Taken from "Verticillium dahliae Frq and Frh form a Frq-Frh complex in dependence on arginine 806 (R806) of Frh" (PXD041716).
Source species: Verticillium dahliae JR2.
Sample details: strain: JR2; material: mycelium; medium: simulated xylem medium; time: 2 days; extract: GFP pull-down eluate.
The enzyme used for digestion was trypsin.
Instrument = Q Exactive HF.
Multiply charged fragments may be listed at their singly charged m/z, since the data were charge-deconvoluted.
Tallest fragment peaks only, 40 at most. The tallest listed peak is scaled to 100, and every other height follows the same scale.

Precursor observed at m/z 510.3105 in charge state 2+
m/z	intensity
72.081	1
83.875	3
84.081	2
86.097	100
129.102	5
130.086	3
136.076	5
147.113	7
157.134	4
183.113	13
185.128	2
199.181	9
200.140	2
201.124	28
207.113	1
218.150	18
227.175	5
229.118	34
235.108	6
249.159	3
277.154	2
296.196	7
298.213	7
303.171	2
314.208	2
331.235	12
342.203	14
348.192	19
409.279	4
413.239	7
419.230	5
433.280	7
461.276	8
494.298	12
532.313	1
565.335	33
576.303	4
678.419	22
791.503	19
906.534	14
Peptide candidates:
1. LDLLAYIAK: 99%
Elemental formula: C49H82N10O13
Mass error: +0.2 ppm
Share of listed intensity explained: 91%
Bond coverage: 8 of 8
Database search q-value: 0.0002
From protein: Glyceraldehyde-3-phosphate dehydrogenase (BJF96_g223, A0A2J8EG89)
Location: 325-333
Taxon: Verticillium dahliae
Specificity: one end was not made by the enzyme
Residues whose order the peaks leave open: none
Explained peaks: 84.081 imm. K-NH3 | 86.097 imm. L/I | 129.102 y1-H2O | 130.086 y1-NH3 | 136.076 imm. Y | 147.113 y1 | 157.134 int(LA-CO) | 185.128 int(LA) | 199.181 int(LL-CO) | 200.140 y2-H2O | 201.124 a2 | 207.113 int(AY-CO) | 218.150 y2 | 227.175 int(LL) | 229.118 b2 | 235.108 int(AY) | 249.159 int(YI-CO) | 277.154 int(YI) | 298.213 int(LLA) | 314.208 a3 | 331.235 y3 | 342.203 b3 | 348.192 int(LAY) | 413.239 int(DLLA) | 419.230 int(AYIA) | 461.276 int(LLAY) | 494.298 y4 | 565.335 y5 | 678.419 y6 | 791.503 y7 | 906.534 y8